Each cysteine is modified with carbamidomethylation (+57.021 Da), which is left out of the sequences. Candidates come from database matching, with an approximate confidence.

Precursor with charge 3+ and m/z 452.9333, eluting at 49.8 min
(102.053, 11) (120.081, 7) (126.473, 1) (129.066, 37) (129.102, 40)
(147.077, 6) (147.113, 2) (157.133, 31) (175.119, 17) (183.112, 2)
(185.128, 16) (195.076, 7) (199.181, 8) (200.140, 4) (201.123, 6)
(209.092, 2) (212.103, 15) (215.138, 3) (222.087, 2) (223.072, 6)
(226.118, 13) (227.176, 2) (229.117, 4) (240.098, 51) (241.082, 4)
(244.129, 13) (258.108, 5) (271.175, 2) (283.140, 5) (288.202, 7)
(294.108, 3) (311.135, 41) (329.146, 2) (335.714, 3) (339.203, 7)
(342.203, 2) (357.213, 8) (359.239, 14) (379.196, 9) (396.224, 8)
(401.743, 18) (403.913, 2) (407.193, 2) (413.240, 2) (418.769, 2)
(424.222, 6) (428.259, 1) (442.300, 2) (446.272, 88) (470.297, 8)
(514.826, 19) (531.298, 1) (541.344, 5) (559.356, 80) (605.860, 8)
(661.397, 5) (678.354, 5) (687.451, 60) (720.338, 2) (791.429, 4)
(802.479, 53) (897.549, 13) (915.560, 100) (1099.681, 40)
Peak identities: 175.119 y1; 288.202 y2; 359.239 y3; 446.272 y4; 559.356 y5; 687.451 y6; 802.479 y7; 401.743 y7(2+); 915.560 y8; 514.826 y9(2+); 1099.681 y10; 258.108 b2; 329.146 b3; 271.175 y2-NH3; 428.259 y4-H2O; 541.344 y5-H2O; 335.714 y6-NH3(2+); 897.549 y8-H2O; 605.860 y11-NH3(2+); 240.098 b2-H2O; 241.082 b2-NH3; 311.135 b3-H2O; 424.222 b4-H2O; 102.053 a1; 157.133 int(AI-CO); 183.112 int(LS-H2O); 185.128 int(AI); 199.181 int(IL-CO); 201.123 int(LS); 227.176 int(IL); 229.117 int(LD); 244.129 int(DK); 342.203 int(ILD); 357.213 int(LDK); 413.240 int(AILD); 470.297 int(ILDK)
Call: EQAILDKLSAIR, probability 99%
Modified residues: none | Monoisotopic mass: 1355.7773 Da | Error: +0.6 ppm | Cleavages seen: 10 of 11 | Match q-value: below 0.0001 | Protein match: Uncharacterized protein (SMACR_05521, A0A8S8ZW50) | Position in protein: 14-25 | Organism: Sordaria macrospora

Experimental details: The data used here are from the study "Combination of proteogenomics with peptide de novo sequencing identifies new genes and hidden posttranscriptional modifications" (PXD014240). The sample was prepared from Sordaria macrospora. enzyme=trypsin.